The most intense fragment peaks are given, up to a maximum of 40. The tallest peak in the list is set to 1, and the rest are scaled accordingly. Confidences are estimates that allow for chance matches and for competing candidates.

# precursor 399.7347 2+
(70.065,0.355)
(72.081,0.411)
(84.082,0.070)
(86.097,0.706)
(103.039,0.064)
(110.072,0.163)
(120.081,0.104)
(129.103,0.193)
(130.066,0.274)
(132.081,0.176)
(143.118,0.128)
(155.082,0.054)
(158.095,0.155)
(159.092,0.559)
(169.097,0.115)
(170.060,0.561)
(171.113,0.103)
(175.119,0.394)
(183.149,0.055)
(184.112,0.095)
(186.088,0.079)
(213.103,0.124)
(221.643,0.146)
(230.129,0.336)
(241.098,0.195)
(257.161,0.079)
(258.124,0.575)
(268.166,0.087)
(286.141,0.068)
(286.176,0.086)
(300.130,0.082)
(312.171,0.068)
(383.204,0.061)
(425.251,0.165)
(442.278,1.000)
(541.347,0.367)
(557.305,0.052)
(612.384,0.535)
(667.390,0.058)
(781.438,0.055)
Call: WAVPAVR
How sure: 0.98
Modifications: none | Theoretical neutral mass: 797.4548 Da | Matched intensity: 62% | Backbone bonds with an ion: 4 of 6 | Order not fixed by the main ion series: P4-V6
Peak identities:
70.065 imm. P
72.081 imm. V
143.118 AV-CO internal
158.095 y1-NH3
159.092 imm. W
169.097 PA internal
171.113 AV internal
175.119 y1
221.643 y4++
230.129 a2
257.161 y2-NH3
258.124 b2
268.166 AVP internal
425.251 y4-NH3
442.278 y4
541.347 y5
612.384 y6

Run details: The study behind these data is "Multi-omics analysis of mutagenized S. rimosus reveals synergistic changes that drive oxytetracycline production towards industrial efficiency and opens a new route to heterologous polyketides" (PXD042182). organism=Streptomyces rimosus subsp. rimosus. The sample: material: cells. Protease: trypsin. Data were collected on Q Exactive HF. Charge deconvolution was applied to those fragments whose charge was readable.